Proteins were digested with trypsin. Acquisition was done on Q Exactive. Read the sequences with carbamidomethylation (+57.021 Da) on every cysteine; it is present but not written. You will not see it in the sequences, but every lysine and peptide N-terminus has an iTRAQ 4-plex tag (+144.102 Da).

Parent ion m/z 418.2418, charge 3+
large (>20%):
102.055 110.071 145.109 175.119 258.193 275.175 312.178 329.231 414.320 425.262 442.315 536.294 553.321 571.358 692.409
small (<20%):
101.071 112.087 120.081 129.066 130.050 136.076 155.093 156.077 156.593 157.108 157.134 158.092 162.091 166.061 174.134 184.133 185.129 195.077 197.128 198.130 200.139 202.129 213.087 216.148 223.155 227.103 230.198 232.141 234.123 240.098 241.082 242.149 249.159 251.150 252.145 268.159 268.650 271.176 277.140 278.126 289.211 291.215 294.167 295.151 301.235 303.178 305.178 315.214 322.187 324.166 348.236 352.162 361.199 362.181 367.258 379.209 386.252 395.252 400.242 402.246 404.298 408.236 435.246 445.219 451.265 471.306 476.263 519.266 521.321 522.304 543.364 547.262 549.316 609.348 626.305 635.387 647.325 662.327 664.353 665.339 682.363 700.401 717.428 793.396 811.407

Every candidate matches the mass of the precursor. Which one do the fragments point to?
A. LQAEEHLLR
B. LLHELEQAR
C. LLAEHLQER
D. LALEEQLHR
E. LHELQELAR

D, peptide LALEEQLHR. The matched b and y ions number 3 for A, 2 for B, 6 for C, 12 for D and 4 for E.

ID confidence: confident
Assignments: {"101.07": "Q immonium", "102.06": "E immonium", "110.07": "H immonium", "112.09": "R-17 immonium", "145.11": "intact tag", "156.59": "y2(2+)", "157.11": "y1-18", "157.13": "int. AL-28", "158.09": "y1-17", "175.12": "y1", "185.13": "int. AL", "223.16": "int. LH-28", "230.20": "a1", "242.15": "int. QL", "251.15": "int. LH", "258.19": "b1", "268.65": "y4-17(2+)", "294.17": "y2-18", "295.15": "y2-17", "301.24": "a2", "312.18": "y2", "329.23": "b2", "379.21": "int. QLH", "408.24": "y3-17", "414.32": "a3", "425.26": "y3", "442.32": "b3", "536.29": "y4-17", "543.36": "a4", "553.32": "y4", "571.36": "b4", "664.35": "y5-18", "665.34": "y5-17", "682.36": "y5", "700.40": "b5", "793.40": "y6-18", "811.41": "y6"}